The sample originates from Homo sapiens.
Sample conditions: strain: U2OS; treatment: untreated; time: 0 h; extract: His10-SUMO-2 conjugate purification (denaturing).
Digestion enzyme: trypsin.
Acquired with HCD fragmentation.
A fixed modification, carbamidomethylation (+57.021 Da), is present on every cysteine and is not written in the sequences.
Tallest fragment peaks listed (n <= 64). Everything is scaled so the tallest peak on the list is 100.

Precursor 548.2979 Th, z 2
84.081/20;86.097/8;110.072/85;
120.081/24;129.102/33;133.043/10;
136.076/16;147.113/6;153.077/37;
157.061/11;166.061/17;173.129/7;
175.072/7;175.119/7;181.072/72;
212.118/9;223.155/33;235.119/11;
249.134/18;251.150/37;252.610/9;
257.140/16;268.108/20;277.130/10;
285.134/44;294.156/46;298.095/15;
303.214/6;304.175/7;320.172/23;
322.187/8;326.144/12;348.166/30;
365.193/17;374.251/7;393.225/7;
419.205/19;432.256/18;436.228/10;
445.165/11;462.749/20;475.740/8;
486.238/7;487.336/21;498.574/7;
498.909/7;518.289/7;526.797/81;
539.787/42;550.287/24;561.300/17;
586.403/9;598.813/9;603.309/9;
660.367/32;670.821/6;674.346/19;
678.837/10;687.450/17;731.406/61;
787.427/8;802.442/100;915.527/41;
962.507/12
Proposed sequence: [Carbamyl]-HLAAVEERK [almost certain]
Mods: carbamylation on the N-terminus
Molecular formula: C46H78N16O15
Calculated monoisotopic mass: 1094.5833 Da
Mass error: -1.8 ppm
Matched intensity: 47%
Bond coverage: 8 of 8
Neutral mass: 1094.581 Da
Order not fixed by the main ion series: none
Labelled peaks: 84.081 imm(K-NH3), 86.097 imm(L/I), 110.072 imm(H), 129.102 y1-H2O, 147.113 y1, 153.077 a1, 181.072 b1, 294.156 b2, 303.214 y2, 365.193 b3, 432.256 y3, 436.228 b4, 539.787 precursor-NH3++, 561.300 y4, 660.367 y5, 731.406 y6, 802.442 y7, 915.527 y8